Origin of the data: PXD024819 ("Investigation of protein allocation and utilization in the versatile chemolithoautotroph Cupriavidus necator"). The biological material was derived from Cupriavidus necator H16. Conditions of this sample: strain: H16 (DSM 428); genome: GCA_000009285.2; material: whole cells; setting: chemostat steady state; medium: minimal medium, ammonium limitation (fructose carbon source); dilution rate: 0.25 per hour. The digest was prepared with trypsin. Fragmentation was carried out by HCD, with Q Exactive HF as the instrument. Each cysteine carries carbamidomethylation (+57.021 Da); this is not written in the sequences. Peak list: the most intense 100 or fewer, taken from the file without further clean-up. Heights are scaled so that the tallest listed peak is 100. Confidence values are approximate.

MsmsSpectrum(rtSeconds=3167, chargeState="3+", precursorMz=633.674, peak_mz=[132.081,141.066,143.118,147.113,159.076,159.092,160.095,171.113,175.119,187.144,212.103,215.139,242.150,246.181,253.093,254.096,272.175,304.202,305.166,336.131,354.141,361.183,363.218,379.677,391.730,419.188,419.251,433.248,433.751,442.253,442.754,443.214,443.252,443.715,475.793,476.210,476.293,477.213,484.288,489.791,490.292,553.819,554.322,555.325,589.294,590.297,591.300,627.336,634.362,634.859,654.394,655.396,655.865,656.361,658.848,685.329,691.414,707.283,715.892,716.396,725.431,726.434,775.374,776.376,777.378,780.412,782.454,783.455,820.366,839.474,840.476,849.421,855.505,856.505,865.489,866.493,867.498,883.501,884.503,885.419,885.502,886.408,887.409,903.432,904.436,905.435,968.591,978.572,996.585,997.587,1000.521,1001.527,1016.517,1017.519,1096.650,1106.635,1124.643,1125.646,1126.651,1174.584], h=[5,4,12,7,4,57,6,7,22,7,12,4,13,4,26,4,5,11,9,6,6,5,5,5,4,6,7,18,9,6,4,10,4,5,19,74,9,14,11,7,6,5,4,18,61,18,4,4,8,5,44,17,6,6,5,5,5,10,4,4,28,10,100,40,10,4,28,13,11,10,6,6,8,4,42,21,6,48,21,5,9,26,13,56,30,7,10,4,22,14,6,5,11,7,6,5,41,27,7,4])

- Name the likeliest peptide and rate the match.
  IRVDAVAGTLQWLGDER 99%

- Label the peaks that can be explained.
  141.066 -> internal-GT-H2O | 143.118 -> internal-AV-CO | 159.076 -> internal-GT | 159.092 -> imm W | 160.095 -> imm W iso1 | 171.113 -> internal-AV | 175.119 -> y1 | 187.144 -> internal-TL-CO | 215.139 -> internal-TL | 242.150 -> internal-LQ | 363.218 -> b7^2 | 379.677 -> y6-NH3^2 | 391.730 -> b8^2 | 419.188 -> y3 | 433.248 -> b9-H2O^2 | 433.751 -> b9-H2O^2 iso1 | 442.253 -> b9^2 | 442.754 -> b9^2 iso1 | 443.214 -> y7-H2O^2 | 443.252 -> b9^2 iso2 | 443.715 -> y7-H2O^2 iso1 | 476.210 -> y4 | 477.213 -> y4 iso1 | 484.288 -> b4 | 489.791 -> b10-H2O^2 | 490.292 -> b10-H2O^2 iso1 | 553.819 -> b11-H2O^2 | 554.322 -> b11-H2O^2 iso1 | 555.325 -> b5 | 589.294 -> y5 | 590.297 -> y5 iso1 | 591.300 -> y5 iso2 | 654.394 -> b6 | 655.396 -> b6 iso1 | 655.865 -> b12^2 | 656.361 -> b12^2 iso1 | 725.431 -> b7 | 726.434 -> b7 iso1 | 775.374 -> y6 | 776.376 -> y6 iso1 | 777.378 -> y6 iso2 | 782.454 -> b8 | 783.455 -> b8 iso1 | 855.505 -> a9 | 856.505 -> a9 iso1 | 865.489 -> b9-H2O | 866.493 -> b9-H2O iso1 | 867.498 -> b9-H2O iso2 | 883.501 -> b9 | 884.503 -> b9 iso1 | 885.419 -> y7-H2O | 885.502 -> b9 iso2 | 886.408 -> y7-NH3 | 887.409 -> y7-NH3 iso1 | 903.432 -> y7 | 904.436 -> y7 iso1 | 905.435 -> y7 iso2 | 968.591 -> a10 | 978.572 -> b10-H2O | 996.585 -> b10 | 997.587 -> b10 iso1 | 1016.517 -> y8 | 1017.519 -> y8 iso1 | 1096.650 -> a11 | 1106.635 -> b11-H2O | 1124.643 -> b11 | 1125.646 -> b11 iso1 | 1126.651 -> b11 iso2 | 1174.584 -> y10
Looks chimeric with: DHTLFALVDGHVQFAVK/3 at m/z 633.00, with 147.113 -> y1 | 246.181 -> y2 | 253.093 -> b2 | 354.141 -> b3 | 685.329 -> b6 | 691.414 -> y6 | 1000.521 -> y9